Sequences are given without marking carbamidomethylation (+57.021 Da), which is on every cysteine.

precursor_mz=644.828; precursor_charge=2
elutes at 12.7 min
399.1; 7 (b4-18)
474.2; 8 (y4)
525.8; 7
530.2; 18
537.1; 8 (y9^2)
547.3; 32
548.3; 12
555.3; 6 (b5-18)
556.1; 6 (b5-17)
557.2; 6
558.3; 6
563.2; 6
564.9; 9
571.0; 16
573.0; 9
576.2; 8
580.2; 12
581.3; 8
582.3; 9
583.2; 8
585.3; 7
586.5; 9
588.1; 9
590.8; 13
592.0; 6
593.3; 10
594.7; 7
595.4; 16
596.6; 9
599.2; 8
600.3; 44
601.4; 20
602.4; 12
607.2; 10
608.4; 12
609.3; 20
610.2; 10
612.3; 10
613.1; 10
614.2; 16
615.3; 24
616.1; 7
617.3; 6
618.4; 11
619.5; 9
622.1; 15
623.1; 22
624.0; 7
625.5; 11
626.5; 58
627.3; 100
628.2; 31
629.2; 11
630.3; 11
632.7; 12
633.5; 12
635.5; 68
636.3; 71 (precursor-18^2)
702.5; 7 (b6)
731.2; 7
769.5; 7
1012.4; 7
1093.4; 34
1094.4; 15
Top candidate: ESAEREIADLR
Estimated confidence: 0.75
Alternatives: anything else (0.25)
Observed mass: 1287.641 Da

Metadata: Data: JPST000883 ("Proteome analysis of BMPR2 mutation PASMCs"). The material is from Mus musculus. Sample details: material: pulmonary artery smooth muscle cells; treatment: hypoxia. Digestion was done with trypsin. The mass spectrometer was Orbitrap Fusion ETD. Fragment m/z values are accurate only to about 0.5.